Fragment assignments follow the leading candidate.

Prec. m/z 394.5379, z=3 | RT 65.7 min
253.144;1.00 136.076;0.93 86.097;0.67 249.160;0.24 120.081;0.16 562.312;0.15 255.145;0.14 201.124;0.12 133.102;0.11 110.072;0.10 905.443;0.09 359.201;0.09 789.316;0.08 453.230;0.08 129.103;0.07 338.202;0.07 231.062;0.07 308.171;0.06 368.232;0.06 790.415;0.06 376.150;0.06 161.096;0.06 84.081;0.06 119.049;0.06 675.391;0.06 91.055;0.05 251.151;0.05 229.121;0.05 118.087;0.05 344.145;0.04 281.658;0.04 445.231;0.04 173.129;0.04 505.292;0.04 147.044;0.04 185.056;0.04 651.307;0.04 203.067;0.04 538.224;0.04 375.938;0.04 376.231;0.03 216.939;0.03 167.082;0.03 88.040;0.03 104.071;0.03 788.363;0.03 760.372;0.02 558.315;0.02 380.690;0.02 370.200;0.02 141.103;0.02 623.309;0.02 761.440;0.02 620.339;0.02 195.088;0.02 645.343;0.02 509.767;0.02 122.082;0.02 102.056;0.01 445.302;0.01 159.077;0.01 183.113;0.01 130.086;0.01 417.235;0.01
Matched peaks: 253.14 y4²⁺ | 136.08 immonium Y | 86.10 immonium L/I | 249.16 a2 | 562.31 y5 | 255.15 y2 | 110.07 immonium H | 905.44 y8 | 453.23 y8²⁺ | 338.20 y6²⁺ | 231.06 int. DD | 308.17 int. LGH | 368.23 y3 | 790.42 y7 | 675.39 y6 | 251.15 int. HL | 118.09 y1 | 344.15 int. IDD | 281.66 y5²⁺ | 445.23 int. GHLH | 505.29 y4 | 203.07 int. DD-CO | 88.04 immonium D | 195.09 int. GH | 509.77 y9²⁺
Rank 1: YIDDLGHLHV
Posterior probability: 99%
Other candidates: none in contention
PTMs: none
Theoretical neutral mass: 1180.5877 Da
Mass error: +3.5 ppm
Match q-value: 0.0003
Source protein: Palmitoyltransferase ZDHHC4 (ZDHHC4, Q9NPG8)
Location: 230-239
Precursor neutral mass: 1180.592 Da
Residues whose order the peaks leave open: none

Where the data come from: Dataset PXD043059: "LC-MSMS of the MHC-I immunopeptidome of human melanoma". This one is from Homo sapiens. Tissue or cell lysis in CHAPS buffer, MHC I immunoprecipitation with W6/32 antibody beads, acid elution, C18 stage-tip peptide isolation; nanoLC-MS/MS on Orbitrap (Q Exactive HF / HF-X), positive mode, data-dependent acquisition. The sample: extract: MHC class I immunoprecipitated peptides. No digest: the peptides were measured without adding a protease.